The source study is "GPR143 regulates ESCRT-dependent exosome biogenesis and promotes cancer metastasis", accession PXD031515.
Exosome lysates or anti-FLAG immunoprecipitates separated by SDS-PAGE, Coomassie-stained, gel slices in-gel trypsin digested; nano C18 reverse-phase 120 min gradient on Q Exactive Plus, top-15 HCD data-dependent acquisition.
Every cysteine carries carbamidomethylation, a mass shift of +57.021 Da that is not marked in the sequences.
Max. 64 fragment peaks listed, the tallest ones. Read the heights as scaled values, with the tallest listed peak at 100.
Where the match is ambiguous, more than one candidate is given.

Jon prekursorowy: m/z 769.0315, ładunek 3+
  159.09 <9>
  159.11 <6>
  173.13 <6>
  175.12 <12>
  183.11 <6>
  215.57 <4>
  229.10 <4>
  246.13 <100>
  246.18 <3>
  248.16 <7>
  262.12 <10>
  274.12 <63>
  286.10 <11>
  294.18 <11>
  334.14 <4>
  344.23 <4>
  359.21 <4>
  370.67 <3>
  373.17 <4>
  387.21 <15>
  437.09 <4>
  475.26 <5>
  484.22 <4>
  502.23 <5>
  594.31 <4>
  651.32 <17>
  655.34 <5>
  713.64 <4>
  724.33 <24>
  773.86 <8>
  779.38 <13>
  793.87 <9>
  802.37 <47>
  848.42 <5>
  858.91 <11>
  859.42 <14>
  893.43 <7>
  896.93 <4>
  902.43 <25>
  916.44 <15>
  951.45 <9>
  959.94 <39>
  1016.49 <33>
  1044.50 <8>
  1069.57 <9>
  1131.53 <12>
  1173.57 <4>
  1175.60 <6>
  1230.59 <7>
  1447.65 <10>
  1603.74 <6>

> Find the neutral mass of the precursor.
Taking the proton mass 1.00728 off the m/z and then multiplying by 3 gives 2304.073 Da.

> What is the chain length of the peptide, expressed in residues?
Residues: 20.

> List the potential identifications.
CLIDSLGVGCVSQHQGQQYR (0.99)

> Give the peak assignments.
175.12 = y1, 246.13 = a2, 274.12 = b2, 359.21 = a3, 373.17 = int DSLG, 387.21 = b3, 484.22 = b4-18, 502.23 = b4, 651.32 = y5, 724.33 = y12(2+), 773.86 = y13(2+), 779.38 = y6, 802.37 = y14(2+), 858.91 = y15(2+), 859.42 = y15(2+) isotope, 893.43 = y16-18(2+), 902.43 = y16(2+), 916.44 = y7, 959.94 = y17(2+), 1016.49 = y18(2+), 1044.50 = y8, 1131.53 = y9, 1230.59 = y10, 1447.65 = y12, 1603.74 = y14

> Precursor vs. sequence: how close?
A theoretical m/z of 769.0319 puts the error at -0.5 ppm.